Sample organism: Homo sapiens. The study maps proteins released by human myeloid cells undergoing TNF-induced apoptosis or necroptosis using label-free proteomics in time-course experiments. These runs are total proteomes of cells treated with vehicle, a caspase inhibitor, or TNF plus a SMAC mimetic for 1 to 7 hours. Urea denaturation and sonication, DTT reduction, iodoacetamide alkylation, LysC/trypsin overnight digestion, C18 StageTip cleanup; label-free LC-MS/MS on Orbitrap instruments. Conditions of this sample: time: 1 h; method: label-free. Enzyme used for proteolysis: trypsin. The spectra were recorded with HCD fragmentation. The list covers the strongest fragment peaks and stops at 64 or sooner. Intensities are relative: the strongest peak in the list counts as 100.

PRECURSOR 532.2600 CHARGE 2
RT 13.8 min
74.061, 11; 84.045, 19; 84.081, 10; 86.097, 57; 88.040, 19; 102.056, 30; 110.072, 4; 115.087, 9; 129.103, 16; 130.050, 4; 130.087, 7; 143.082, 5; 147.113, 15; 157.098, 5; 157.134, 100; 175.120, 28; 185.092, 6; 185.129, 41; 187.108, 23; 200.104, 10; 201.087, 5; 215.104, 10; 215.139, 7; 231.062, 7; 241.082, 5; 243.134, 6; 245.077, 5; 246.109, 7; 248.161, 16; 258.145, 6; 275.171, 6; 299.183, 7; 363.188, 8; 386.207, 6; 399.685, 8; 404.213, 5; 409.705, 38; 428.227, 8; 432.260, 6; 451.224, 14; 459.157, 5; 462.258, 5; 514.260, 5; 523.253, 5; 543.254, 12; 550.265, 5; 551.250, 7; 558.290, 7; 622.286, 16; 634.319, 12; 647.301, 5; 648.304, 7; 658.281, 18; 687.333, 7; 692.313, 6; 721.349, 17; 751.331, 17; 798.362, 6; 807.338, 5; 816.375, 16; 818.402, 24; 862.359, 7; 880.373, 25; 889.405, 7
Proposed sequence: SGTPSSDAVSR
Certainty: probable
Modifications: none; Calculated monoisotopic mass: 1062.4942 Da; Precursor mass error: +10.6 ppm; Intensity explained: 21%; Cleavages seen: 5 of 10; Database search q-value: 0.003; Protein's organism: Homo sapiens; Measured neutral mass: 1062.505 Da; Residues whose order the peaks leave open: S1-T3, S6-D7, A8-S10
Peak assignments: 74.06 [imm(T)], 88.04 [imm(D)], 175.12 [y1], 246.11 [b3], 409.71 [y8²⁺], 432.26 [y4], 451.22 [y9-H2O²⁺], 523.25 [p-H2O²⁺], 634.32 [y6], 721.35 [y7], 818.40 [y8]